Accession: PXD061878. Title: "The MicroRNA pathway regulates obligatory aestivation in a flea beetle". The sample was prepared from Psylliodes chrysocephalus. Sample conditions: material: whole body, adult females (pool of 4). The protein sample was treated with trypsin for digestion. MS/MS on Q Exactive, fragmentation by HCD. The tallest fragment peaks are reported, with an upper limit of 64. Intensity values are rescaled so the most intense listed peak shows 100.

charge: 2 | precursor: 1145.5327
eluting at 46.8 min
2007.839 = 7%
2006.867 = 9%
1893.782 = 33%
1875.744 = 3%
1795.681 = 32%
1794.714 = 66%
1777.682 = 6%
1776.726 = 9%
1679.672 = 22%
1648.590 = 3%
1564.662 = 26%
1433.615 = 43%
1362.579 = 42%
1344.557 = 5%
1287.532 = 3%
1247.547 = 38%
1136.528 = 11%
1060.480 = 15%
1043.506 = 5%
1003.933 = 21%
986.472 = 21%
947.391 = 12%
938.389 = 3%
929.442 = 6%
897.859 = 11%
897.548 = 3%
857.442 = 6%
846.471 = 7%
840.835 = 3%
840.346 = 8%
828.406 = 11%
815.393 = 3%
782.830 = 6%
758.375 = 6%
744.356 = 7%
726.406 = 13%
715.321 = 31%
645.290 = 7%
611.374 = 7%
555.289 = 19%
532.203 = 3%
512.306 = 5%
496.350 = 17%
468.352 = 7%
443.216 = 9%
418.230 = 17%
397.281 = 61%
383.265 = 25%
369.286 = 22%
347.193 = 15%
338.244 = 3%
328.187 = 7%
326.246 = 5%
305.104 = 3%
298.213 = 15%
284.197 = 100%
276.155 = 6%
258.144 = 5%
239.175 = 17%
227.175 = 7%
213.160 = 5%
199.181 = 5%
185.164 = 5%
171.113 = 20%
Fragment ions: 171.113 is b2 | 185.164 is internal LV-CO | 199.181 is internal IL-CO | 213.160 is internal LV | 227.175 is internal IL | 258.144 is y2-H2O | 276.155 is y2 | 284.197 is b3 | 298.213 is internal AIL | 326.246 is internal ILV | 328.187 is internal LVD | 347.193 is y3 | 369.286 is a4 | 397.281 is b4 | 418.230 is y4 | 443.216 is internal LVDD | 468.352 is a5 | 496.350 is b5 | 555.289 is y5 | 611.374 is b6 | 715.321 is y6 | 726.406 is b7 | 782.830 is y14(2+) | 828.406 is y7 | 840.346 is y15(2+) | 857.442 is b8 | 897.859 is y16(2+) | 929.442 is y8 | 938.389 is y17-H2O(2+) | 947.391 is y17(2+) | 986.472 is y9 | 1003.933 is y18(2+) | 1043.506 is b10 | 1060.480 is y19(2+) | 1136.528 is parent-H2O(2+) | 1247.547 is y11 | 1344.557 is y12-H2O | 1362.579 is y12 | 1433.615 is y13 | 1564.662 is y14 | 1679.672 is y15 | 1777.682 is y16-NH3 | 1794.714 is y16 | 1875.744 is y17-H2O | 1893.782 is y17 | 2006.867 is y18
Sequence: VAILVDDMADTC(+57.02)GTIC(+57.02)HAAEK (99%)
PTMs: carbamidomethylation on C12 and carbamidomethylation on C16; Theoretical neutral mass: 2289.0439 Da; Error: +3.0 ppm; Share of listed intensity explained: 85%; Cleavages seen: 17 of 20; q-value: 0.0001; Protein match: ribose-phosphate diphosphokinase (PSYICH_LOCUS4971, A0A9P0CKQ8); Location: 283-303; Species: Psylliodes chrysocephalus; Order not fixed by the main ion series: V1-A2, T11-C12, E20-K21